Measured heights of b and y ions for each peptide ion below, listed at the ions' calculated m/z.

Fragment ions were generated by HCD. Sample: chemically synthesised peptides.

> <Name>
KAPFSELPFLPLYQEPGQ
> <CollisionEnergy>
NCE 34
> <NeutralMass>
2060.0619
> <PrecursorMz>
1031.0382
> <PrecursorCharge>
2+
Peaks
m/z 147.08 (I=401) y1
m/z 200.14 (I=31) b2
m/z 204.10 (I=335) y2
m/z 301.15 (I=999) y3
m/z 430.19 (I=55) y4
m/z 558.25 (I=27) y5
m/z 660.34 (I=25) b6
m/z 773.42 (I=166) b7
m/z 870.47 (I=26) b8
m/z 931.45 (I=123) y8
m/z 1017.54 (I=90) b9
m/z 1130.62 (I=259) b10
m/z 1340.76 (I=46) b12
//

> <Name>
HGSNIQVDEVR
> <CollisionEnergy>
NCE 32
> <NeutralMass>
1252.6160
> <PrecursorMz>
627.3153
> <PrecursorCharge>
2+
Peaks
m/z 175.12 (I=155) y1
m/z 195.09 (I=705) b2
m/z 274.19 (I=388) y2
m/z 282.12 (I=113) b3
m/z 319.16 (I=10) b6²⁺
m/z 396.16 (I=106) b4
m/z 403.23 (I=257) y3
m/z 509.25 (I=149) b5
m/z 518.26 (I=97) y4
m/z 558.79 (I=8) y10²⁺
m/z 617.33 (I=154) y5
m/z 637.31 (I=94) b6
m/z 736.37 (I=45) b7
m/z 745.38 (I=309) y6
m/z 851.40 (I=122) b8
m/z 858.47 (I=132) y7
m/z 972.51 (I=196) y8
m/z 980.44 (I=155) b9
m/z 1059.54 (I=554) y9
m/z 1079.51 (I=32) b10
m/z 1116.56 (I=999) y10
//

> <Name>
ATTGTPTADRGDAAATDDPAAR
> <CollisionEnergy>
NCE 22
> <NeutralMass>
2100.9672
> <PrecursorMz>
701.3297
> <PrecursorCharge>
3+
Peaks
m/z 173.09 (I=98) b2
m/z 175.12 (I=2) y1
m/z 207.63 (I=2) y4²⁺
m/z 274.14 (I=7) b3
m/z 331.16 (I=24) b4
m/z 373.18 (I=11) y7²⁺
m/z 408.70 (I=12) y8²⁺
m/z 414.25 (I=96) y4
m/z 432.21 (I=187) b5
m/z 444.21 (I=5) y9²⁺
m/z 479.73 (I=4) y10²⁺
m/z 529.27 (I=34) y5
m/z 572.77 (I=6) b12²⁺
m/z 608.28 (I=19) b13²⁺
m/z 630.31 (I=5) b7
m/z 643.80 (I=54) b14²⁺
m/z 643.81 (I=54) y13²⁺
m/z 644.30 (I=190) y6
m/z 679.32 (I=41) b15²⁺
m/z 701.35 (I=999) b8
m/z 729.84 (I=17) b16²⁺
m/z 736.84 (I=17) y15²⁺
m/z 745.35 (I=72) y7
m/z 787.36 (I=27) b17²⁺
m/z 787.36 (I=27) y16²⁺
m/z 816.37 (I=53) b9
m/z 816.38 (I=53) y8
m/z 835.89 (I=921) y17²⁺
m/z 844.87 (I=22) b18²⁺
m/z 886.41 (I=73) y18²⁺
m/z 887.42 (I=44) y9
m/z 914.92 (I=147) y19²⁺
m/z 958.46 (I=10) y10
m/z 965.45 (I=147) y20²⁺
m/z 1015.97 (I=4) y21²⁺
m/z 1215.56 (I=3) b13
m/z 1286.60 (I=6) b14
m/z 1286.61 (I=6) y13
//

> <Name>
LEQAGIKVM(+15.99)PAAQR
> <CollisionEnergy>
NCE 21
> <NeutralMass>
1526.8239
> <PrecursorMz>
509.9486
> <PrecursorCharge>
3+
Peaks
m/z 243.13 (I=364) b2
m/z 271.66 (I=41) y5²⁺
m/z 303.18 (I=4) y2
m/z 345.17 (I=16) y6²⁺
m/z 371.19 (I=143) b3
m/z 374.21 (I=26) y3
m/z 394.71 (I=6) y7²⁺
m/z 442.23 (I=75) b4
m/z 445.25 (I=7) y4
m/z 458.76 (I=93) y8²⁺
m/z 493.77 (I=61) b9²⁺
m/z 499.25 (I=9) b5
m/z 515.30 (I=44) y9²⁺
m/z 542.30 (I=195) b10²⁺
m/z 542.30 (I=195) y5
m/z 543.81 (I=452) y10²⁺
m/z 579.33 (I=547) y11²⁺
m/z 612.34 (I=27) b6
m/z 643.36 (I=999) y12²⁺
m/z 689.34 (I=17) y6
m/z 707.88 (I=157) y13²⁺
m/z 788.41 (I=8) y7
m/z 839.50 (I=8) b8
m/z 986.53 (I=9) b9
//

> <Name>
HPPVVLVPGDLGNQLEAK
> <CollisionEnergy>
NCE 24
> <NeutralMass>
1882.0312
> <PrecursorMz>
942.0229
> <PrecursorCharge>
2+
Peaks
m/z 147.11 (I=6) y1
m/z 218.15 (I=41) y2
m/z 235.12 (I=186) b2
m/z 347.19 (I=16) y3
m/z 431.24 (I=14) b4
m/z 460.28 (I=10) y4
m/z 530.31 (I=24) b5
m/z 643.39 (I=36) b6
m/z 712.39 (I=12) b14²⁺
m/z 742.46 (I=168) b7
m/z 759.40 (I=5) y7
m/z 768.93 (I=5) b15²⁺
m/z 824.97 (I=36) y16²⁺
m/z 833.45 (I=12) b16²⁺
m/z 839.51 (I=4) b8
m/z 868.97 (I=17) b17²⁺
m/z 872.48 (I=82) y8
m/z 873.49 (I=999) y17²⁺
m/z 1011.56 (I=55) b10
m/z 1141.58 (I=174) y11
m/z 1240.65 (I=31) y12
m/z 1353.74 (I=21) y13
m/z 1423.77 (I=4) b14
m/z 1536.85 (I=5) b15
m/z 1648.93 (I=51) y16
m/z 1665.90 (I=9) b16
//

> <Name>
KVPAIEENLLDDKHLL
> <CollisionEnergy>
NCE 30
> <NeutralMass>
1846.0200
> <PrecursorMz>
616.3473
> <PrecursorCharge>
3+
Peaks
m/z 132.10 (I=27) y1
m/z 228.17 (I=189) b2
m/z 245.19 (I=64) y2
m/z 255.67 (I=16) y4²⁺
m/z 313.19 (I=14) y5²⁺
m/z 319.70 (I=4) b6²⁺
m/z 370.70 (I=14) y6²⁺
m/z 382.24 (I=114) y3
m/z 384.22 (I=5) b7²⁺
m/z 396.26 (I=12) b4
m/z 427.24 (I=42) y7²⁺
m/z 441.24 (I=16) b8²⁺
m/z 483.78 (I=21) y8²⁺
m/z 497.78 (I=17) b9²⁺
m/z 509.34 (I=34) b5
m/z 510.34 (I=70) y4
m/z 540.81 (I=12) y9²⁺
m/z 605.33 (I=18) y10²⁺
m/z 625.37 (I=59) y5
m/z 638.39 (I=23) b6
m/z 669.85 (I=38) y11²⁺
m/z 726.39 (I=103) y12²⁺
m/z 733.40 (I=4) b13²⁺
m/z 740.39 (I=197) y6
m/z 761.91 (I=65) y13²⁺
m/z 801.93 (I=118) b14²⁺
m/z 810.44 (I=999) y14²⁺
m/z 853.48 (I=154) y7
m/z 859.97 (I=75) y15²⁺
m/z 881.47 (I=95) b8
m/z 966.56 (I=36) y8
m/z 994.56 (I=45) b9
m/z 1080.60 (I=35) y9
m/z 1209.65 (I=24) y10
m/z 1338.69 (I=29) y11
m/z 1451.77 (I=5) y12
//

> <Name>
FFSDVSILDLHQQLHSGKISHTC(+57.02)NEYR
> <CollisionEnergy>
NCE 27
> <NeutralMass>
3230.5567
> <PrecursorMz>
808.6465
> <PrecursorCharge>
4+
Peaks
m/z 175.12 (I=38) y1
m/z 295.14 (I=450) b2
m/z 338.18 (I=124) y2
m/z 371.15 (I=49) y5²⁺
m/z 382.18 (I=91) b3
m/z 490.21 (I=22) y7²⁺
m/z 497.20 (I=165) b4
m/z 530.25 (I=14) y13³⁺
m/z 533.72 (I=18) y8²⁺
m/z 581.27 (I=10) y4
m/z 590.26 (I=23) y9²⁺
m/z 596.27 (I=78) b5
m/z 653.31 (I=17) y16³⁺
m/z 654.31 (I=18) y10²⁺
m/z 682.82 (I=32) y11²⁺
m/z 683.30 (I=32) b6
m/z 699.00 (I=52) y17³⁺
m/z 726.34 (I=113) y12²⁺
m/z 736.70 (I=156) y18³⁺
m/z 741.30 (I=17) y5
m/z 775.04 (I=141) y19³⁺
m/z 794.87 (I=86) y13²⁺
m/z 812.73 (I=377) y20³⁺
m/z 822.43 (I=17) b14²⁺
m/z 842.35 (I=72) y6
m/z 850.43 (I=234) y21³⁺
m/z 851.41 (I=117) y14²⁺
m/z 879.44 (I=763) y22³⁺
m/z 912.46 (I=185) y23³⁺
m/z 915.44 (I=49) y15²⁺
m/z 950.80 (I=181) y24³⁺
m/z 965.47 (I=18) b25³⁺
m/z 979.81 (I=999) y25³⁺
m/z 1028.84 (I=114) y26³⁺
m/z 1048.00 (I=126) y17²⁺
m/z 1066.44 (I=64) y8
m/z 1104.54 (I=73) y18²⁺
m/z 1162.05 (I=86) y19²⁺
m/z 1179.52 (I=33) y9
m/z 1218.60 (I=104) y20²⁺
m/z 1275.14 (I=28) y21²⁺
m/z 1318.65 (I=41) y22²⁺
m/z 1451.67 (I=15) y12
//